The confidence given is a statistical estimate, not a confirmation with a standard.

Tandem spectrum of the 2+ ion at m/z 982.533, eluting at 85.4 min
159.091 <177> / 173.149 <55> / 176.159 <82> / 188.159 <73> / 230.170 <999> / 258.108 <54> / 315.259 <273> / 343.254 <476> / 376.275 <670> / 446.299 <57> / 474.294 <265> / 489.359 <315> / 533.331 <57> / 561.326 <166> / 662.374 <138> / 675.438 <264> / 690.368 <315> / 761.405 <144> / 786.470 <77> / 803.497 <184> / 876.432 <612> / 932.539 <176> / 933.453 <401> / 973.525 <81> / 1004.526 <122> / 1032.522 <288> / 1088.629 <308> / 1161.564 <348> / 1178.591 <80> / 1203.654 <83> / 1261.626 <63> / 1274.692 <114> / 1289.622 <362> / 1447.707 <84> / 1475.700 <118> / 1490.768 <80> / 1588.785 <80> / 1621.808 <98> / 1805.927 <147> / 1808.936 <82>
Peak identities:
- imm W, 159.09
- whole tag, 230.17
- internal-EQ, 258.11
- a1, 315.26
- b1, 343.25
- y1, 376.28
- a2, 446.30
- b2, 474.29
- y2, 489.36
- a3, 533.33
- b3, 561.33
- a4, 662.37
- y3, 675.44
- b4, 690.37
- b5, 761.41
- y4-NH3, 786.47
- y4, 803.50
- b6, 876.43
- y5, 932.54
- b7, 933.45
- precursor-H2O^2, 973.53
- a8, 1004.53
- b8, 1032.52
- y7, 1088.63
- b9, 1161.56
- y8, 1203.65
- a10, 1261.63
- y9, 1274.69
- b10, 1289.62
- a11, 1447.71
- b11, 1475.70
- y11, 1490.77
- b12, 1588.79
- y12, 1621.81
Matches:
1. (tmt)-LMSEADGVEQWIK(tmt) - firm, 99%
Modified residues: a TMT 6/10/11-plex tag on the N-terminus and a TMT 6/10/11-plex tag on K13; Monoisotopic mass: 1963.0490 Da; Bonds covered: 12 of 12; Protein's organism: Drosophila melanogaster

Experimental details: The sample under study is from Drosophila melanogaster. Sample conditions: material: embryos; time: 18-24 h after egg laying; extract: anti-HA immunoprecipitation; mixed conditions: BRWD3-HA IP and Oregon-R control IP, 3 replicates each. The digest was prepared with trypsin. Fragmentation by HCD; spectra measured on Orbitrap Fusion.